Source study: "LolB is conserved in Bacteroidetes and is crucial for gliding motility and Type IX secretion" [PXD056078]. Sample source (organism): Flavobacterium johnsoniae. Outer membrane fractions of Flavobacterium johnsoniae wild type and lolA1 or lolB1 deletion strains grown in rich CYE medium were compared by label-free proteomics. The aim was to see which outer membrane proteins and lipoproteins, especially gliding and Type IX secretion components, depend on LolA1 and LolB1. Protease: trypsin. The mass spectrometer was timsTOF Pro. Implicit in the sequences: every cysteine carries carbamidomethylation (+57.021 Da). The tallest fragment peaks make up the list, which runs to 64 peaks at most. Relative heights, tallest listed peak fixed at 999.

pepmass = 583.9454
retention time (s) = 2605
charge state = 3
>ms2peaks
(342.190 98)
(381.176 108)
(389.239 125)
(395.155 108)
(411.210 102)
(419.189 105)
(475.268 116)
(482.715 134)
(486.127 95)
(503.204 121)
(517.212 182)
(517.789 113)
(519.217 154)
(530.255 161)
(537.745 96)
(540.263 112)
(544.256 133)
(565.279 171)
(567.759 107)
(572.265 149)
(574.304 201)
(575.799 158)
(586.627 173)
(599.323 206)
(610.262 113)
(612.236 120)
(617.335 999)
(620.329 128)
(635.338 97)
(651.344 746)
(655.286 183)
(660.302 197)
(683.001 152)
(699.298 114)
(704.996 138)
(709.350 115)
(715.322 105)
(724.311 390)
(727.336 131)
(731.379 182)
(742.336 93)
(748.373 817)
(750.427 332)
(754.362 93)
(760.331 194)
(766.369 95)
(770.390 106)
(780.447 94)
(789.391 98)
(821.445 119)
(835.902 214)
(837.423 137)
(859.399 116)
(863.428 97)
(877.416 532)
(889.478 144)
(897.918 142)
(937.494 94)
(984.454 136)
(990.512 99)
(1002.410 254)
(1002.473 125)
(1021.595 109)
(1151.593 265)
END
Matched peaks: 389.24 y3; 617.34 y5; 748.37 y6; 877.42 y7; 990.51 y8; 754.36 y13++; 572.27 b5; 760.33 b7; 1002.47 b9; 599.32 y5-H2O; 859.40 y7-H2O; 530.26 y9-H2O++; 655.29 b6-H2O; 742.34 b7-H2O; 984.45 b9-H2O
Possible peptides:
1. EIEEATSLEMPMLEK | 0.99
Elemental formula: C74H124N16O28S2
Matched intensity: 35%
Measured neutral mass: 1748.814 Da
Residues whose order the peaks leave open: E1-I2, E3-A5, T6-S7, P11-M12, L13-K15